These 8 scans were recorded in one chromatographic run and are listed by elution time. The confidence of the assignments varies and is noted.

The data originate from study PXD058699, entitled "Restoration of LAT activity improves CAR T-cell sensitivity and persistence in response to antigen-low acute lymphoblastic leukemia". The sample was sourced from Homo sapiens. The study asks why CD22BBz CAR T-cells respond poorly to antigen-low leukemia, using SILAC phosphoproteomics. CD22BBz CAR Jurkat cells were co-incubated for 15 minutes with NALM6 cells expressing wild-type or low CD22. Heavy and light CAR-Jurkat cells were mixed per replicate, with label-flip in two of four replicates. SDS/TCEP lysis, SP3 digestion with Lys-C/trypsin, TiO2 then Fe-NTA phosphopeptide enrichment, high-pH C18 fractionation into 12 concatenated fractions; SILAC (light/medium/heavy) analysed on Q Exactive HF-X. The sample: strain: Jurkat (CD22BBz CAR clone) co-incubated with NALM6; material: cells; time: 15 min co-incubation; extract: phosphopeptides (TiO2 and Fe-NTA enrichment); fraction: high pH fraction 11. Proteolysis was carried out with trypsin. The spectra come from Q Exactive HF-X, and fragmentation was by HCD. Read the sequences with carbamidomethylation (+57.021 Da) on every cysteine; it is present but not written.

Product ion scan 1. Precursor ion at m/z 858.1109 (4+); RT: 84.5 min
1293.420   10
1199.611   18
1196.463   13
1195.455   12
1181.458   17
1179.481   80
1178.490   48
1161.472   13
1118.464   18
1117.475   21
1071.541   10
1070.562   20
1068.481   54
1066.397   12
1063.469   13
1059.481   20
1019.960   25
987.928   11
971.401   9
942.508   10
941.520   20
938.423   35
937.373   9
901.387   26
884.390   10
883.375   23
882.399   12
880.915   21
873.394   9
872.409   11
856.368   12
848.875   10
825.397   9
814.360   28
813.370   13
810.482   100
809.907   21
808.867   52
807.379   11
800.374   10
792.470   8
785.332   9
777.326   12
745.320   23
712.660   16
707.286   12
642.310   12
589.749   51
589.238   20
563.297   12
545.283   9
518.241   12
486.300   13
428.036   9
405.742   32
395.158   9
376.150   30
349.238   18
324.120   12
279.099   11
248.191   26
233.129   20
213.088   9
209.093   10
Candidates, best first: {"QPDAK(+4)DGDSYDPYDFS(ph)DTEEEMPQVHTPK(+4)": 0.70, "QPDAK(+4)DGDSYDPYDFSDT(ph)EEEMPQVHTPK(+4)": 0.15}
Localization is not certain.
What each peak is for the leading candidate:
1293.420   10 "?"
1199.611   18 "y10"
1196.463   13 "?"
1195.455   12 "?"
1181.458   17 "?"
1179.481   80 "b11-NH3"
1178.490   48 "b11-H2O"
1161.472   13 "?"
1118.464   18 "?"
1117.475   21 "y18^2"
1071.541   10 "?"
1070.562   20 "y9"
1068.481   54 "y18-H3PO4^2"
1066.397   12 "?"
1063.469   13 "b10-H2O"
1059.481   20 "?"
1019.960   25 "y17-H3PO4^2"
987.928   11 "?"
971.401   9 "?"
942.508   10 "?"
941.520   20 "y8"
938.423   35 "y16-H3PO4^2"
937.373   9 "?"
901.387   26 "b9-NH3"
884.390   10 "?"
883.375   23 "?"
882.399   12 "?"
880.915   21 "y15-H3PO4^2"
873.394   9 "?"
872.409   11 "?"
856.368   12 "y14^2"
848.875   10 "?"
825.397   9 "?"
814.360   28 "b8-NH3"
813.370   13 "b8-H2O"
810.482   100 "y7"
809.907   21 "?"
808.867   52 "?"
807.379   11 "y14-H3PO4^2"
800.374   10 "?"
792.470   8 "y7-H2O"
785.332   9 "?"
777.326   12 "b14-H2O^2"
745.320   23 "y18^3"
712.660   16 "?"
707.286   12 "?"
642.310   12 "b6-NH3"
589.749   51 "b11-H2O^2"
589.238   20 "?"
563.297   12 "int(PQVHT)"
545.283   9 "?"
518.241   12 "?"
486.300   13 "y4"
428.036   9 "?"
405.742   32 "y7^2"
395.158   9 "b4-NH3"
376.150   30 "int(YDP)"
349.238   18 "y3"
324.120   12 "b3-NH3"
279.099   11 "int(YD)"
248.191   26 "y2"
233.129   20 "?"
213.088   9 "int(PD)"
209.093   10 "b2-NH3"

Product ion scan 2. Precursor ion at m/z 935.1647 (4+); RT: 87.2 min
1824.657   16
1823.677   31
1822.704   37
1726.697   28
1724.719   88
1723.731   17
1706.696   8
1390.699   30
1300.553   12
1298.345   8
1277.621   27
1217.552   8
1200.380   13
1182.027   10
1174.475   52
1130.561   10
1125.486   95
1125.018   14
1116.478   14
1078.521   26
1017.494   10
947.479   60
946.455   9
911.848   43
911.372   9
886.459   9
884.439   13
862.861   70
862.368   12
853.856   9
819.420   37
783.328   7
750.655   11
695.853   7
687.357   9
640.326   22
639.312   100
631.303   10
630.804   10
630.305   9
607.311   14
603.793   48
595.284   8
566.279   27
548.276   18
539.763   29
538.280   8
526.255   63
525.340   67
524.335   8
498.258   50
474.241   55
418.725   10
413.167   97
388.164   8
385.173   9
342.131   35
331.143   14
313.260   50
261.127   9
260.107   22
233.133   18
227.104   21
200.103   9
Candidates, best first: {"M(ox)LPHAPGVQMQAIPEDAIPEES(ph)GDEDEDDPDK(+4)R(+6)": 0.90}
What each peak is:
1824.657   16 "?"
1823.677   31 "?"
1822.704   37 "y15"
1726.697   28 "?"
1724.719   88 "y15-H3PO4"
1723.731   17 "?"
1706.696   8 "?"
1390.699   30 "b13"
1300.553   12 "y11"
1298.345   8 "?"
1277.621   27 "b12"
1217.552   8 "y22-H3PO4^2"
1200.380   13 "?"
1182.027   10 "y21-H3PO4^2"
1174.475   52 "y20^2"
1130.561   10 "?"
1125.486   95 "y20-H3PO4^2"
1125.018   14 "?"
1116.478   14 "?"
1078.521   26 "b10"
1017.494   10 "?"
947.479   60 "b9"
946.455   9 "?"
911.848   43 "y15^2"
911.372   9 "?"
886.459   9 "?"
884.439   13 "y7"
862.861   70 "y15-H3PO4^2"
862.368   12 "?"
853.856   9 "?"
819.420   37 "b8"
783.328   7 "?"
750.655   11 "?"
695.853   7 "b13^2"
687.357   9 "?"
640.326   22 "?"
639.312   100 "b12^2"
631.303   10 "b12-NH3^2 isotope"
630.804   10 "b12-NH3^2"
630.305   9 "b12-H2O^2"
607.311   14 "?"
603.793   48 "b11^2"
595.284   8 "b11-NH3^2"
566.279   27 "b5"
548.276   18 "?"
539.763   29 "b10^2"
538.280   8 "a5"
526.255   63 "int(PEDAI)"
525.340   67 "y4"
524.335   8 "?"
498.258   50 "?"
474.241   55 "b9^2"
418.725   10 "?"
413.167   97 "int(PEDA)"
388.164   8 "int(QMQ)"
385.173   9 "?"
342.131   35 "int(PED)"
331.143   14 "int(MQA)"
313.260   50 "y2"
261.127   9 "b2"
260.107   22 "int(QM)"
233.133   18 "a2"
227.104   21 "int(PE)"
200.103   9 "int(QA)"

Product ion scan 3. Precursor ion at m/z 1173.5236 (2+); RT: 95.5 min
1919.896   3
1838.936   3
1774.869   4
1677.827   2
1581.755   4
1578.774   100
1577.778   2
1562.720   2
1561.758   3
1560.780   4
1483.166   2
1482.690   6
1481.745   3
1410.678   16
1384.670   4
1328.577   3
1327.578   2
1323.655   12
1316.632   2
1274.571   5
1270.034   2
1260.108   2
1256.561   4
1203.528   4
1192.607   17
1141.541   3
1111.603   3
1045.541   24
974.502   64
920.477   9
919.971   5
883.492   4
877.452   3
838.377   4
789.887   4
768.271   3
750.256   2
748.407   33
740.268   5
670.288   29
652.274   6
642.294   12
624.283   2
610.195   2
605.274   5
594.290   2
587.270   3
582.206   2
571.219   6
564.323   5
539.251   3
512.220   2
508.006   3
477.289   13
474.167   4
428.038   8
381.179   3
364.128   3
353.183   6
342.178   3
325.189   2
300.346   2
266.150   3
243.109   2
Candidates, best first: {"SAMDS(ph)PVPASMFAPEPSSPGAAR(+6)": 0.80, "S(ph)AMDSPVPASMFAPEPSSPGAAR(+6)": 0.15}
Localization is not certain.
What each peak is for the leading candidate:
1919.896   3 "?"
1838.936   3 "?"
1774.869   4 "y18"
1677.827   2 "y17"
1581.755   4 "?"
1578.774   100 "y16"
1577.778   2 "?"
1562.720   2 "?"
1561.758   3 "y16-NH3"
1560.780   4 "y16-H2O"
1483.166   2 "?"
1482.690   6 "?"
1481.745   3 "?"
1410.678   16 "y14"
1384.670   4 "?"
1328.577   3 "?"
1327.578   2 "?"
1323.655   12 "y13"
1316.632   2 "?"
1274.571   5 "b13-H3PO4"
1270.034   2 "?"
1260.108   2 "?"
1256.561   4 "?"
1203.528   4 "b12-H3PO4"
1192.607   17 "y12"
1141.541   3 "?"
1111.603   3 "?"
1045.541   24 "y11"
974.502   64 "y10"
920.477   9 "?"
919.971   5 "?"
883.492   4 "?"
877.452   3 "y9"
838.377   4 "b9-H3PO4"
789.887   4 "y16^2"
768.271   3 "b7"
750.256   2 "b7-H2O"
748.407   33 "y8"
740.268   5 "a7"
670.288   29 "b7-H3PO4"
652.274   6 "?"
642.294   12 "?"
624.283   2 "?"
610.195   2 "?"
605.274   5 "int(PASMFA)"
594.290   2 "?"
587.270   3 "?"
582.206   2 "?"
571.219   6 "b6-H3PO4"
564.323   5 "y6"
539.251   3 "?"
512.220   2 "?"
508.006   3 "?"
477.289   13 "y5"
474.167   4 "b5-H3PO4"
428.038   8 "?"
381.179   3 "?"
364.128   3 "int(S(ph)PV)"
353.183   6 "?"
342.178   3 "?"
325.189   2 "?"
300.346   2 "?"
266.150   3 "?"
243.109   2 "?"

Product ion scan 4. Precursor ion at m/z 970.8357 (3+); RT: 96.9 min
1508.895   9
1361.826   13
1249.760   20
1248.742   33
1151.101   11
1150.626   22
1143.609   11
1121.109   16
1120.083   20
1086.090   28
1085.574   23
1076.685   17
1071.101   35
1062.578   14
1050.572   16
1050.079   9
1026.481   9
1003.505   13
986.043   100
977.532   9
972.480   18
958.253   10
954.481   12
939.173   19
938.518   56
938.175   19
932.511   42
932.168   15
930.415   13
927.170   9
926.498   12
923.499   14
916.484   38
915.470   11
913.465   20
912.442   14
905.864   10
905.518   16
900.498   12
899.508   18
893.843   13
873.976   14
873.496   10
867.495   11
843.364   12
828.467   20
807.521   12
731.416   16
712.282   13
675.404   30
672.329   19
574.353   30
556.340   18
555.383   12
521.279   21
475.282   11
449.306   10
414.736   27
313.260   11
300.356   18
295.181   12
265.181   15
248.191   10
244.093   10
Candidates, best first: {"K(+4)T(ph)GTTVPES(ph)IHSFIGDGLVK(+4)PEALNK(+4)": 0.20, "K(+4)T(ph)GTTVPESIHS(ph)FIGDGLVK(+4)PEALNK(+4)": 0.15, "K(+4)TGT(ph)TVPES(ph)IHSFIGDGLVK(+4)PEALNK(+4)": 0.15, "K(+4)TGT(ph)TVPESIHS(ph)FIGDGLVK(+4)PEALNK(+4)": 0.15}
Localization is not certain.
What each peak is for the leading candidate:
1508.895   9 "y14"
1361.826   13 "y13"
1249.760   20 "?"
1248.742   33 "y12"
1151.101   11 "?"
1150.626   22 "?"
1143.609   11 "?"
1121.109   16 "?"
1120.083   20 "y20^2"
1086.090   28 "?"
1085.574   23 "?"
1076.685   17 "y10"
1071.101   35 "y20-H3PO4^2"
1062.578   14 "?"
1050.572   16 "?"
1050.079   9 "?"
1026.481   9 "?"
1003.505   13 "b19-H3PO4^2"
986.043   100 "?"
977.532   9 "?"
972.480   18 "?"
958.253   10 "?"
954.481   12 "?"
939.173   19 "?"
938.518   56 "?"
938.175   19 "p-H3PO4^3"
932.511   42 "?"
932.168   15 "?"
930.415   13 "?"
927.170   9 "?"
926.498   12 "?"
923.499   14 "?"
916.484   38 "?"
915.470   11 "?"
913.465   20 "?"
912.442   14 "?"
905.864   10 "?"
905.518   16 "?"
900.498   12 "?"
899.508   18 "?"
893.843   13 "?"
873.976   14 "?"
873.496   10 "?"
867.495   11 "?"
843.364   12 "?"
828.467   20 "?"
807.521   12 "y7"
731.416   16 "?"
712.282   13 "?"
675.404   30 "y6"
672.329   19 "b6"
574.353   30 "b6-H3PO4"
556.340   18 "?"
555.383   12 "?"
521.279   21 "?"
475.282   11 "b5-H3PO4"
449.306   10 "y4"
414.736   27 "?"
313.260   11 "?"
300.356   18 "?"
295.181   12 "?"
265.181   15 "y2"
248.191   10 "?"
244.093   10 "?"

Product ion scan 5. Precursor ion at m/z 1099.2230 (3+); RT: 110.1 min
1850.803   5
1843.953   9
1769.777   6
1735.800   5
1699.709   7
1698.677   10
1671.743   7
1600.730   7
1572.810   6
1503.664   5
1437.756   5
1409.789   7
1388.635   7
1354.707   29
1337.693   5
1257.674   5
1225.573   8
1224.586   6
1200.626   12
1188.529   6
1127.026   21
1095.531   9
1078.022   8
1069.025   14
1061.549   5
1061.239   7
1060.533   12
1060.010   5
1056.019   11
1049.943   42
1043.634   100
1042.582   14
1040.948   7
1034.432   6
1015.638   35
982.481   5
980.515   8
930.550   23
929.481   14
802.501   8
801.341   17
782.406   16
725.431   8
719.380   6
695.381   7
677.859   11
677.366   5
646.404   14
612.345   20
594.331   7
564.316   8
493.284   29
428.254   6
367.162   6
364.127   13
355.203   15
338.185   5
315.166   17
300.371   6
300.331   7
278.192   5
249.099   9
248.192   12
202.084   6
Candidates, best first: {"R(+6)VVLGDGVQLPPGDYSTT(ph)PGGTLFSTTPGGTR(+6)": 0.70, "R(+6)VVLGDGVQLPPGDYS(ph)TTPGGTLFSTTPGGTR(+6)": 0.15}
Localization is not certain.
What each peak is for the leading candidate:
1850.803   5 "?"
1843.953   9 "b18-H3PO4"
1769.777   6 "?"
1735.800   5 "?"
1699.709   7 "?"
1698.677   10 "?"
1671.743   7 "?"
1600.730   7 "?"
1572.810   6 "?"
1503.664   5 "?"
1437.756   5 "y15-H3PO4"
1409.789   7 "b14"
1388.635   7 "?"
1354.707   29 "y14"
1337.693   5 "y14-NH3"
1257.674   5 "y13"
1225.573   8 "?"
1224.586   6 "?"
1200.626   12 "y12"
1188.529   6 "?"
1127.026   21 "y22^2"
1095.531   9 "?"
1078.022   8 "y22-H3PO4^2"
1069.025   14 "?"
1061.549   5 "?"
1061.239   7 "?"
1060.533   12 "?"
1060.010   5 "?"
1056.019   11 "?"
1049.943   42 "?"
1043.634   100 "b10"
1042.582   14 "y10"
1040.948   7 "?"
1034.432   6 "?"
1015.638   35 "a10"
982.481   5 "?"
980.515   8 "?"
930.550   23 "b9"
929.481   14 "y9"
802.501   8 "b8"
801.341   17 "?"
782.406   16 "y8"
725.431   8 "?"
719.380   6 "y15-H3PO4^2"
695.381   7 "y7"
677.859   11 "y14^2"
677.366   5 "y7-H2O"
646.404   14 "b6"
612.345   20 "?"
594.331   7 "y6"
564.316   8 "?"
493.284   29 "y5"
428.254   6 "?"
367.162   6 "int(PPGD)"
364.127   13 "?"
355.203   15 "?"
338.185   5 "?"
315.166   17 "?"
300.371   6 "?"
300.331   7 "?"
278.192   5 "?"
249.099   9 "?"
248.192   12 "?"
202.084   6 "?"

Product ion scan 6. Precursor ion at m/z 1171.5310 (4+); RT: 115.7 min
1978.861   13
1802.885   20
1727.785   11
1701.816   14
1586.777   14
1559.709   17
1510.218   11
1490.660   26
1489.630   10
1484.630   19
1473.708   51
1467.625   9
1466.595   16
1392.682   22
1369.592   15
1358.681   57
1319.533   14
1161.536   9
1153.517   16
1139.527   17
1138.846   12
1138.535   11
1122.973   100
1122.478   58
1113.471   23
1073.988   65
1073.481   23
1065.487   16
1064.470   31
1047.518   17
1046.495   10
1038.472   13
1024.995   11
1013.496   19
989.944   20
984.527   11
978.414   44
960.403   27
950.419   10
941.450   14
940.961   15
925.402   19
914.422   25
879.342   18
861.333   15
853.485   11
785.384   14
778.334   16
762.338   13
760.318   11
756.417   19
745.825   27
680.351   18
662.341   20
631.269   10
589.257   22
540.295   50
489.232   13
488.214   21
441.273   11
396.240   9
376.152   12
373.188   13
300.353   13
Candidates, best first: {"SESGEEM(ox)LVPFQDTPVEVEQNTELPDYLPEDES(ph)PTK(+4)EQDK(+4)": 0.60}
What each peak is:
1978.861   13 "y16"
1802.885   20 "?"
1727.785   11 "?"
1701.816   14 "?"
1586.777   14 "?"
1559.709   17 "?"
1510.218   11 "y26-H3PO4^2"
1490.660   26 "y12"
1489.630   10 "?"
1484.630   19 "?"
1473.708   51 "?"
1467.625   9 "?"
1466.595   16 "?"
1392.682   22 "y12-H3PO4"
1369.592   15 "?"
1358.681   57 "?"
1319.533   14 "?"
1161.536   9 "y19^2"
1153.517   16 "?"
1139.527   17 "?"
1138.846   12 "?"
1138.535   11 "?"
1122.973   100 "?"
1122.478   58 "?"
1113.471   23 "?"
1073.988   65 "?"
1073.481   23 "y27^3"
1065.487   16 "?"
1064.470   31 "?"
1047.518   17 "?"
1046.495   10 "y17^2"
1038.472   13 "?"
1024.995   11 "?"
1013.496   19 "?"
989.944   20 "y16^2"
984.527   11 "?"
978.414   44 "b9"
960.403   27 "b9-H2O"
950.419   10 "a9"
941.450   14 "?"
940.961   15 "y16-H3PO4^2"
925.402   19 "?"
914.422   25 "?"
879.342   18 "b8"
861.333   15 "b8-H2O"
853.485   11 "y7"
785.384   14 "?"
778.334   16 "?"
762.338   13 "?"
760.318   11 "?"
756.417   19 "?"
745.825   27 "y12^2"
680.351   18 "?"
662.341   20 "?"
631.269   10 "?"
589.257   22 "?"
540.295   50 "?"
489.232   13 "int(LPDY)"
488.214   21 "int(PFQD)"
441.273   11 "?"
396.240   9 "?"
376.152   12 "int(PDY)"
373.188   13 "int(PFQ)"
300.353   13 "?"

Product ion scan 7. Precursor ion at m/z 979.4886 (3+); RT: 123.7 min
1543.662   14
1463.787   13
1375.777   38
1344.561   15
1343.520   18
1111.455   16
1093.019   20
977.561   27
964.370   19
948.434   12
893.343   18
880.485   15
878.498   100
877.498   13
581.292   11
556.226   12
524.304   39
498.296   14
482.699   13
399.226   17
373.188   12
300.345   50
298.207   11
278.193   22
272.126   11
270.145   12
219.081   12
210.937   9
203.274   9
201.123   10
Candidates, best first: {"TPAS(ph)PSSANAFYSLSPSTLVPSGLPEFK(+4)": 0.55, "TPASPS(ph)SANAFYSLSPSTLVPSGLPEFK(+4)": 0.15, "TPASPSS(ph)ANAFYSLSPSTLVPSGLPEFK(+4)": 0.10}
Localization is not certain.
What each peak is for the leading candidate:
1543.662   14 "b15-H2O"
1463.787   13 "?"
1375.777   38 "y13"
1344.561   15 "?"
1343.520   18 "b13-H2O"
1111.455   16 "b11"
1093.019   20 "?"
977.561   27 "y9"
964.370   19 "b10"
948.434   12 "?"
893.343   18 "b9"
880.485   15 "?"
878.498   100 "y8"
877.498   13 "?"
581.292   11 "int(PSGLPE)"
556.226   12 "?"
524.304   39 "y4"
498.296   14 "int(PSTLV)"
482.699   13 "?"
399.226   17 "int(PSTL)"
373.188   12 "?"
300.345   50 "?"
298.207   11 "y2"
278.193   22 "?"
272.126   11 "int(PSS)"
270.145   12 "b3"
219.081   12 "?"
210.937   9 "?"
203.274   9 "?"
201.123   10 "int(SL)"

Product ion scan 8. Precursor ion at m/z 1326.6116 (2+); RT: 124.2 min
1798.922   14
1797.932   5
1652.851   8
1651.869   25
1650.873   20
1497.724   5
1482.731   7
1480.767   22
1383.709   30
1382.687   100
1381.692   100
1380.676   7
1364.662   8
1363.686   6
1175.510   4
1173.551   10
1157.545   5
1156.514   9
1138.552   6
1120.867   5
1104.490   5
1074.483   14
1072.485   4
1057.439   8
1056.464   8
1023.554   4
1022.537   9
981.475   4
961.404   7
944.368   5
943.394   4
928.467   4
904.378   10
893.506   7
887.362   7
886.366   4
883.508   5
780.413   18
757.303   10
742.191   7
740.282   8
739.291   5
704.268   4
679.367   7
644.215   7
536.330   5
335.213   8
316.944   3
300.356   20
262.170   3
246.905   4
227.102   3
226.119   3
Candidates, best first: {"S(ph)ESNEDLFGLVPFDEITGSQQQK(+4)": 0.70, "SES(ph)NEDLFGLVPFDEITGSQQQK(+4)": 0.20}
Localization is not certain.
What each peak is for the leading candidate:
1798.922   14 "?"
1797.932   5 "y16"
1652.851   8 "?"
1651.869   25 "y15 isotope"
1650.873   20 "y15"
1497.724   5 "?"
1482.731   7 "?"
1480.767   22 "y13"
1383.709   30 "?"
1382.687   100 "y12 isotope"
1381.692   100 "y12"
1380.676   7 "?"
1364.662   8 "y12-NH3"
1363.686   6 "y12-H2O"
1175.510   4 "?"
1173.551   10 "b11-H3PO4"
1157.545   5 "?"
1156.514   9 "?"
1138.552   6 "?"
1120.867   5 "?"
1104.490   5 "?"
1074.483   14 "b10-H3PO4"
1072.485   4 "?"
1057.439   8 "?"
1056.464   8 "?"
1023.554   4 "?"
1022.537   9 "y9"
981.475   4 "?"
961.404   7 "b9-H3PO4"
944.368   5 "?"
943.394   4 "?"
928.467   4 "?"
904.378   10 "b8-H3PO4"
893.506   7 "y8"
887.362   7 "?"
886.366   4 "?"
883.508   5 "?"
780.413   18 "y7"
757.303   10 "b7-H3PO4"
742.191   7 "b6"
740.282   8 "?"
739.291   5 "?"
704.268   4 "?"
679.367   7 "y6"
644.215   7 "b6-H3PO4"
536.330   5 "?"
335.213   8 "?"
316.944   3 "?"
300.356   20 "?"
262.170   3 "y2-NH3"
246.905   4 "?"
227.102   3 "?"
226.119   3 "?"